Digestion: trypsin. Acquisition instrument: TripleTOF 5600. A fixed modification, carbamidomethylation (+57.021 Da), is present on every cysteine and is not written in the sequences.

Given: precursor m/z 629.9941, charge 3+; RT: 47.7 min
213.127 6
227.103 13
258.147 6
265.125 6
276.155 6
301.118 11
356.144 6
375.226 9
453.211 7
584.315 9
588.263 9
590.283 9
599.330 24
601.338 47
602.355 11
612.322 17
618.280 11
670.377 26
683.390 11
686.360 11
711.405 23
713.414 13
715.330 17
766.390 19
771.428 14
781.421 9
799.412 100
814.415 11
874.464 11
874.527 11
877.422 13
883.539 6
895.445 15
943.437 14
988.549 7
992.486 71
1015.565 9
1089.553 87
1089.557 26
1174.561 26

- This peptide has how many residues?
  The peptide has 16 residues.

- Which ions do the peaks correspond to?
  276.155 is y2 +EK, 375.226 is y3 +V, 766.390 is y6 +EYV, 895.445 is y7 +E, 992.486 is y8 +P, 1089.553 is y9 +P, 258.147 is b2 +KE, 599.330 is b5 +VLE, 670.377 is b6 +A, 799.412 is b7 +E, 877.422 is y7-H2O, 781.421 is b7-H2O, 771.428 is a7, 227.103 is int. EP, 356.144 is int. PEE, 618.280 is int. PEEYV, 715.330 is int. PPEEYV

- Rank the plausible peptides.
    KEVLEAEPPEEYVVEK	confident, 99%

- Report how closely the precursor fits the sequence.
  From the calculated m/z, 629.9911, an error of +4.8 ppm follows.